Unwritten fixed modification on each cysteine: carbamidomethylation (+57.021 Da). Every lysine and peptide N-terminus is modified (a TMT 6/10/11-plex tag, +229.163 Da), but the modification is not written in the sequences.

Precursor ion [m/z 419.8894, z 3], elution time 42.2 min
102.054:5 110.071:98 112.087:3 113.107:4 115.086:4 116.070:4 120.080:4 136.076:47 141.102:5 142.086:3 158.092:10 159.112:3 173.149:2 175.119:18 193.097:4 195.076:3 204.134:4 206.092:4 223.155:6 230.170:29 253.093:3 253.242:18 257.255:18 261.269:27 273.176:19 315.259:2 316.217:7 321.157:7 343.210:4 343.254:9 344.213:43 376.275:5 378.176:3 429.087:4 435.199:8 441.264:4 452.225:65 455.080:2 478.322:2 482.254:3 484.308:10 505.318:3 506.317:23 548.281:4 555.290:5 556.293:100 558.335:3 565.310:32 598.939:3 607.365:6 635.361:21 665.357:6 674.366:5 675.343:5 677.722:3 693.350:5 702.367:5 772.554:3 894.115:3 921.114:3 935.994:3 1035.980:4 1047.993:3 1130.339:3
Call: NPDHIGGYR
Reliability: secure, 99%
Competing matches: nothing close
Modified residues: only the fixed ones | Theoretical neutral mass: 1256.6465 Da | Explained intensity: 65% | Bond coverage: 6 of 8 | Source protein: dolichyl-diphosphooligosaccharide--protein glycotransferase (MGAL_10B040928, A0A8B6GD52) | Protein positions: 1129-1137 | Species: Mytilus galloprovincialis | Neutral mass: 1256.646 Da | Order not fixed by the main ion series: G6-Y8
Peak assignments:
  175.119 y1
  452.225 y4
  565.310 y5
  702.367 y6
  344.213 b1
  441.264 b2
  556.293 b3
  693.350 b4
  158.092 y1-17
  321.157 y2-17
  378.176 y3-17
  435.199 y4-17
  548.281 y5-17
  675.343 b4-18
  316.217 a1
  665.357 a4
  253.093 int. DH
  110.071 imm(H)
  112.087 imm(R-17)
  136.076 imm(Y)
  230.170 tag ion

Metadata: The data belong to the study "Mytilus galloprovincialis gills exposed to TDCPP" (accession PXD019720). Sample organism: Mytilus galloprovincialis. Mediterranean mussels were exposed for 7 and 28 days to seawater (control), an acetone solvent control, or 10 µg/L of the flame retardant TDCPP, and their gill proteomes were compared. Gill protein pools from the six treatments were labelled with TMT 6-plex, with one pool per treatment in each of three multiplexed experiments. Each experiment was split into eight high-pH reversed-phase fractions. Sample details: run type: fraction series; material: gills; mixed conditions: control, solvent control (acetone) and TDCPP 10 µg/L at 7 and 28 days; extract: high pH reversed-phase peptide fraction; fraction: fraction 2. Digested with trypsin. Measured on LTQ Orbitrap Elite.